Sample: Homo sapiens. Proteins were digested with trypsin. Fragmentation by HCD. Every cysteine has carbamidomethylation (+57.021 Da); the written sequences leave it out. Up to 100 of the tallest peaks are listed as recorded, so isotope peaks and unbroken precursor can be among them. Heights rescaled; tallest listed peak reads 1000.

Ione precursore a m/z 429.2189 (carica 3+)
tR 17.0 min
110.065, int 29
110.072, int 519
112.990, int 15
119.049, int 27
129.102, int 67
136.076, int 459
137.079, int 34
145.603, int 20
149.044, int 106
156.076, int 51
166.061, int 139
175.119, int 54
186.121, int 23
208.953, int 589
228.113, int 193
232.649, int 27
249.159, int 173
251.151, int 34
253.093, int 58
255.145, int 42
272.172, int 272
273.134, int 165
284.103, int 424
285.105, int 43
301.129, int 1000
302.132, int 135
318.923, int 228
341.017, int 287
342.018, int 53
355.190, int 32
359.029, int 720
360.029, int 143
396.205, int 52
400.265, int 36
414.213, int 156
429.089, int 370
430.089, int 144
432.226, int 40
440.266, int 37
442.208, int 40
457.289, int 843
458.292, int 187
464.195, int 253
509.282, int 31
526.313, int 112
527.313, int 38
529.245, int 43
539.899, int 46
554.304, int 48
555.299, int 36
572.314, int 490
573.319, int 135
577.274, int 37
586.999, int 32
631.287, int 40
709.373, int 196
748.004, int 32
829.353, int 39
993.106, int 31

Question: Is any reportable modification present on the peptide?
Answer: Yes, it bears deamidation on N6.

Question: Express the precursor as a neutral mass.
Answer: By the relation M = (m/z − 1.00728) × 3, M is 1284.635 Da.

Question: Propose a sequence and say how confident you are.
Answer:
1) YHYIHN[Deamidated]GKPR | secure

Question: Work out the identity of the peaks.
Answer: 301.129 is b_2, 457.289 is y_4, 110.072 is immonium H, 572.314 is y_5, 136.076 is immonium Y, 272.172 is y_2, 464.195 is b_3, 709.373 is y_6, 458.292 is y_4 isotope, 273.134 is a_2, 414.213 is HYI internal, 573.319 is y_5 isotope, 302.132 is b_2 isotope, 253.093 is HN[Deamidated] internal, 175.119 is y_1, 255.145 is y_2-NH3, 829.353 is b_6, 440.266 is y_4-NH3, 577.274 is b_4, 400.265 is y_3, 251.151 is IH internal, 137.079 is immonium Y isotope, 355.190 is y_6++

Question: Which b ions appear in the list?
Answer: b2, b3, b4 and b6.

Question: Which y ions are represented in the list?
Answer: y1, y2, y3, y4, y5 and y6.